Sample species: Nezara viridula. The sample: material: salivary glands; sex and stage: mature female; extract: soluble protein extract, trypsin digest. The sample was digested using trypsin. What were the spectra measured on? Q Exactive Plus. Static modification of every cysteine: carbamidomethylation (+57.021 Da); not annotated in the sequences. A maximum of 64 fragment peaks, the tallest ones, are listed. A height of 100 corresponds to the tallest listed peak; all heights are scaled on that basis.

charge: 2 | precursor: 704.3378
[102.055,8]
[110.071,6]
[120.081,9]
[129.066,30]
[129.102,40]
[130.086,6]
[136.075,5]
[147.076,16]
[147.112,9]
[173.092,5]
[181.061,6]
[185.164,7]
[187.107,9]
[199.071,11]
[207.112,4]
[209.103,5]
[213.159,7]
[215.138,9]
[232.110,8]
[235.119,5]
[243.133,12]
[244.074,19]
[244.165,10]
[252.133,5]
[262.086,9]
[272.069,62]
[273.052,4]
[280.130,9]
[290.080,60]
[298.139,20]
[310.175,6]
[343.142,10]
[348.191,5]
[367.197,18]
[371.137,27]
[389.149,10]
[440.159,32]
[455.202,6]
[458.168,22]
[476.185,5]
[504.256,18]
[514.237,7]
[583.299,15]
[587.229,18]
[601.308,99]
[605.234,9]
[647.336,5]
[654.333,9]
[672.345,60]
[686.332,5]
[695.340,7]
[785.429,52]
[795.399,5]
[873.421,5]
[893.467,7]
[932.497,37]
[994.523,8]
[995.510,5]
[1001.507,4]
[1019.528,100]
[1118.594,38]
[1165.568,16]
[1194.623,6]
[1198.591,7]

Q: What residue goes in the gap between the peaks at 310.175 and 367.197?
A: The spacing comes out at 57.022. That corresponds to glycine (G), residue mass 57.021.

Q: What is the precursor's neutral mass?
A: The value is 1406.661 Da, the product of (m/z − 1.00728) and 2.

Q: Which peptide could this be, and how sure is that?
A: ECVSFLAPHGYK, almost certain, 99%

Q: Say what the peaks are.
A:
102.055,a1
110.071,imm. H
120.081,imm. F
129.102,y1-H2O
130.086,y1-NH3
136.075,imm. Y
147.112,y1
187.107,int VS
235.119,int PH
262.086,a2
272.069,b2-H2O
290.080,b2
310.175,y2
348.191,int SFL
367.197,y3
371.137,b3-H2O
389.149,b3
455.202,int PHGY
458.168,b4-H2O
476.185,b4
504.256,y4
601.308,y5
605.234,b5-H2O
672.345,y6
695.340,precursor-H2O 2+
785.429,y7
932.497,y8
1019.528,y9
1118.594,y10

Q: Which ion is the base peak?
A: Peak m/z 1019.528 -> y9: the last 9 residues (SFLAPHGYK), charge 1+.

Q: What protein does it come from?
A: alpha-amylase (NEZAVI_LOCUS2885, A0A9P0EDS8), residues 33 to 44.